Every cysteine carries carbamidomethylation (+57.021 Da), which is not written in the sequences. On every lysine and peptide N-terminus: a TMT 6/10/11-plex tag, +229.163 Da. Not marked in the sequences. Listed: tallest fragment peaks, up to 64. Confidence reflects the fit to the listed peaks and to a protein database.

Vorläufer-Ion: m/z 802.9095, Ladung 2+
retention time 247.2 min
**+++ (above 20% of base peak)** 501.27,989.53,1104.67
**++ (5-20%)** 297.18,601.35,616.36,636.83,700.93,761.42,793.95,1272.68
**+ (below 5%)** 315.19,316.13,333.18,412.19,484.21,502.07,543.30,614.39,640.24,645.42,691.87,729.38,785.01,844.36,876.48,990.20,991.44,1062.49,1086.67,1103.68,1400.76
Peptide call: ALEAFDLDPAQW 99%
Modified residues: only the fixed ones | Chemical formula: C72[13C]4H110N15[15N]O22 | Monoisotopic mass: 1603.8085 Da | Error: -2.5 ppm | Intensity explained: 80% | Source protein: Serine hydroxymethyltransferase (Shmt2, A6HQW0) | Organism: Rattus norvegicus | Precursor neutral mass: 1603.804 Da | Cleavage: one end was not made by the enzyme | Residues the ladder does not order: A1-E3, P9-A10
Annotation:
333.18	y2+
501.27	y4+
616.36	y5+
729.38	y6+
844.36	y7+
1062.49	y9+
614.39	b4+
761.42	b5+
876.48	b6+
989.53	b7+
1104.67	b8+
1272.68	b10+
1400.76	b11+
315.19	y2-H2O+
484.21	y4-NH3+
1086.67	b8-H2O+
793.95	parent-H2O++
502.07	y4+ 13C

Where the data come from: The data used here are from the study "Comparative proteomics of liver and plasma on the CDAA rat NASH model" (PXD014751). This sample is of Rattus norvegicus origin. Recorded for this sample: strain: Han Wistar (RjHan:WI); time: 12 weeks on diet; diet: CDAA and CSAA animals mixed in one TMT plex. Proteolysis: trypsin. Acquisition: CID on Orbitrap Fusion Lumos. Fragments were measured at unit resolution, so match them within 0.5 m/z.